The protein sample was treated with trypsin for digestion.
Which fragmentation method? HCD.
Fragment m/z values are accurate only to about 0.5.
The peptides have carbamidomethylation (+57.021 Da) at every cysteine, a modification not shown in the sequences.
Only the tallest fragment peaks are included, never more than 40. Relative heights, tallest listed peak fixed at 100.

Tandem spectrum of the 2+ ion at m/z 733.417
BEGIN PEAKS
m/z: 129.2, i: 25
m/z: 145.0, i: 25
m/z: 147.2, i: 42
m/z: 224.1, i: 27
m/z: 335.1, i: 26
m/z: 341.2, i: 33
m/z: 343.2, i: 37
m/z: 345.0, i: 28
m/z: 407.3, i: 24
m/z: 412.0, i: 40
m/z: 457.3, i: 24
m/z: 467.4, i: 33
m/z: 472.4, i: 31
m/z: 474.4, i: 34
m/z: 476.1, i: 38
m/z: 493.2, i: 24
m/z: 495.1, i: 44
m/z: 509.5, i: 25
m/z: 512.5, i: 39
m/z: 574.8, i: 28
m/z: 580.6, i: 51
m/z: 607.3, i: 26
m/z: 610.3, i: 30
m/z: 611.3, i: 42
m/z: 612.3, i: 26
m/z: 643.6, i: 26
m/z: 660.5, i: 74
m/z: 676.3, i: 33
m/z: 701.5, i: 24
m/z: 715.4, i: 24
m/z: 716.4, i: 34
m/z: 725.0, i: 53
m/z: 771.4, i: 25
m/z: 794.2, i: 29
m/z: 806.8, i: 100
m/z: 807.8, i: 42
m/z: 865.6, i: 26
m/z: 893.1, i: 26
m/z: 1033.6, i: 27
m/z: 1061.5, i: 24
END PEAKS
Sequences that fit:
* KPLAVTPVPSGEGTL | 0.90
Molecular formula: C66H112N16O21
Monoisotopic mass: 1464.8188 Da
Matched intensity: 23%
Bonds covered: 4 of 14
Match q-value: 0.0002
Precursor neutral mass: 1464.819 Da
Peak annotations: 476.1 y5; 509.5 b5; 610.3 b6; 660.5 y7; 806.8 b8; 807.8 b8 isotope